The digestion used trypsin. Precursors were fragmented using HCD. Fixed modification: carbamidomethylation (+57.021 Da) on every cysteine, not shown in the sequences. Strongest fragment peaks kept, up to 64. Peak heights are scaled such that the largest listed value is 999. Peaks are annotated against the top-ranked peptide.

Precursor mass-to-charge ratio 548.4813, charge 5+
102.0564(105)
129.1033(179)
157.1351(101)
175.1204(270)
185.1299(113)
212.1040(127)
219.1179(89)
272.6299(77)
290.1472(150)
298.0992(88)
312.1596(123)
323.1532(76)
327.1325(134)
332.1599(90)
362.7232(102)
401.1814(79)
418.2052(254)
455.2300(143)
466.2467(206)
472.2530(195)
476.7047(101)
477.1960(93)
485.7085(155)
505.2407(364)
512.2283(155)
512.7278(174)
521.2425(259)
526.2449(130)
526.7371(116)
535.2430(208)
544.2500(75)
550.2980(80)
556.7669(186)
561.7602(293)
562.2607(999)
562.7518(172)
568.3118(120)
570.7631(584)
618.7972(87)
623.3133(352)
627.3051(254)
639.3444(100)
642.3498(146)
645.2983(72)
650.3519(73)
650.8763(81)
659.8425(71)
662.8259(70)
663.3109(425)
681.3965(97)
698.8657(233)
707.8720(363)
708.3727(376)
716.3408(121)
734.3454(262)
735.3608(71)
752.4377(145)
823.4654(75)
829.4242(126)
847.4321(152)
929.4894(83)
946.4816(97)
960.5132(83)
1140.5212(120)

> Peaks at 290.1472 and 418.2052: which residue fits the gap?
The gap comes to 128.0580. The residue that fits is glutamine (Q), residue mass 128.0586.

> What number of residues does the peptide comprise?
25 amino acid residues.

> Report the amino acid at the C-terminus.
R (arginine).

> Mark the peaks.
- 562.2607: y5
- 570.7631: b10++
- 663.3109: y6
- 708.3727: y13++ iso1
- 505.2407: y4
- 707.8720: y13++
- 561.7602: b10-H2O++
- 175.1204: y1
- 734.3454: y7
- 418.2052: y3
- 627.3051: b11++
- 698.8657: y13-H2O++
- 535.2430: b9++
- 472.2530: y13+++
- 485.7085: b8++
- 847.4321: y8
- 290.1472: y2
- 455.2300: int(PNDK)
- 327.1325: int(PND)
- 526.2449: b9-H2O++
- 212.1040: int(PN)
- 829.4242: y8-H2O
- 716.3408: y7-H2O
- 568.3118: int(PNDKL)
- 1140.5212: b10
- 526.7371: b9-NH3++
- 185.1299: int(AI)
- 157.1351: int(AI-CO)
- 476.7047: b8-H2O++
- 946.4816: b17++
- 681.3965: int(PNDKLL)
- 477.1960: b8-NH3++
- 332.1599: y6++
- 298.0992: b2
- 618.7972: b11-NH3++
- 960.5132: y9
- 401.1814: y3-NH3
- 272.6299: y5-H2O++
- 323.1532: y6-H2O++
- 544.2500: y5-H2O
- 645.2983: y6-H2O
- 662.8259: b12++

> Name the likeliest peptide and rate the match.
CHDKDINSVAIAPNDKLLATGSQDR (prob. 99%)

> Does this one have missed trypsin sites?
The sequence shows 2: after K4 and K16.